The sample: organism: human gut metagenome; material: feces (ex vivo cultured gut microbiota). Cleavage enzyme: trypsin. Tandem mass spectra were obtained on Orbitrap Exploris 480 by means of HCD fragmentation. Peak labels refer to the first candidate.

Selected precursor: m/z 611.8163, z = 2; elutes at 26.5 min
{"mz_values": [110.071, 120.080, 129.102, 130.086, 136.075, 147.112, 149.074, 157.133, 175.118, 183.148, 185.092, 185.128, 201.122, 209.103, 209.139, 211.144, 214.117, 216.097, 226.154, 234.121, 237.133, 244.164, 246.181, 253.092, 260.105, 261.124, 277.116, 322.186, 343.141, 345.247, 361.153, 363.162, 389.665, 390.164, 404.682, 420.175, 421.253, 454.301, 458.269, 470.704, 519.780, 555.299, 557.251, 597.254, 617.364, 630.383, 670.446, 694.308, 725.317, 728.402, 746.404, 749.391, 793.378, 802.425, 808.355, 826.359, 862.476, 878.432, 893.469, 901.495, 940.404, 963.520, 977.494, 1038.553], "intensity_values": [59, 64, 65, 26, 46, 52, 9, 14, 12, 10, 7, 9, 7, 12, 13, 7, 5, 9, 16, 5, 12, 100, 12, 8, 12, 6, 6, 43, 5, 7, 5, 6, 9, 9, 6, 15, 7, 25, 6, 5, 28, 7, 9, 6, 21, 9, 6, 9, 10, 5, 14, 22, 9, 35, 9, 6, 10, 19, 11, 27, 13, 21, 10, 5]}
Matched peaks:
175.12,y1 +R
458.27,y4 +PSV
749.39,y7 +GAY
862.48,y8 +L
963.52,y9 +T
260.11,b2 +MQ
361.15,b3 +T
343.14,b3-18
136.08,imm Y
Leading candidate: MQTLGAYPSVR (highly likely)
Elemental formula: C53H87N15O16S | Calculated mass: 1221.6176 Da | Mass error: +0.4 ppm | Bonds covered: 5 of 10 | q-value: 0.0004 | Residues whose order the peaks leave open: M1-Q2, G5-Y7, P8-V10
Likely also present: IAHVGDLGDVVK (2+), giving y1 147.11, b2 185.13, y2 246.18, b3 322.19, y3 345.25, b4 421.25, y6 630.38, y8 802.43, b9 878.43, y9 901.50, b10 977.49, y10 1038.55